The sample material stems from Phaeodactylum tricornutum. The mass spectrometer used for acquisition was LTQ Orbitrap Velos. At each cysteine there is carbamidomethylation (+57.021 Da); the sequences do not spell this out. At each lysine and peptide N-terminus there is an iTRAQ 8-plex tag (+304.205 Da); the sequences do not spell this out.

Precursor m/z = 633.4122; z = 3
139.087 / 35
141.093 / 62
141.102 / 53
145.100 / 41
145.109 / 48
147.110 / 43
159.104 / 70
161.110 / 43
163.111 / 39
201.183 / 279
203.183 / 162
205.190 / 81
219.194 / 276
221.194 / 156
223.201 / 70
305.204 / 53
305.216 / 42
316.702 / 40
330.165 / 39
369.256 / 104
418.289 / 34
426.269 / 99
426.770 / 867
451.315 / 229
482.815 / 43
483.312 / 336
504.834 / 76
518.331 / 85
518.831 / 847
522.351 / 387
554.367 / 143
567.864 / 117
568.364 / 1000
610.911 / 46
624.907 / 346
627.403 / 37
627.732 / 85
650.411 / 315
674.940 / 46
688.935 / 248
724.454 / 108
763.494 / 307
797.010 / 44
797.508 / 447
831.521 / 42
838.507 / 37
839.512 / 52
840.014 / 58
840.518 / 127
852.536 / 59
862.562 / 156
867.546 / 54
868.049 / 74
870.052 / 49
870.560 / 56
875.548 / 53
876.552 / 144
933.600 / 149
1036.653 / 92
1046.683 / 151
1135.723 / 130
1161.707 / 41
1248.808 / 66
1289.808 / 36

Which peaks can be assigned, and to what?
451.315 is y1+, 522.351 is y2+, 650.411 is y3+, 763.494 is y4+, 862.562 is y5+, 933.600 is y6+, 1046.683 is y7+, 1161.707 is y8+, 369.256 is b1++, 852.536 is b2+, 426.770 is b2++, 483.312 is b3++, 1036.653 is b4+, 518.831 is b4++, 1135.723 is b5+, 568.364 is b5++, 1248.808 is b6+, 624.907 is b6++, 688.935 is b7++, 724.454 is b8++, 627.403 is precursor-H2O+++, 627.732 is precursor-NH3+++, 305.216 is tag ion

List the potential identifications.
* KDIAVIQAK, 0.99

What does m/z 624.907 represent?
The signal at m/z 624.907 corresponds to b6++, namely the first 6 residues (KDIAVI), charge 2+.

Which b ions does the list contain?
b1, b2, b3, b4, b5, b6, b7 and b8.

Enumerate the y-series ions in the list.
y1, y2, y3, y4, y5, y6, y7 and y8.

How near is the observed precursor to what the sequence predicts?
Against the calculated m/z of 633.4116, the error is +1.0 ppm.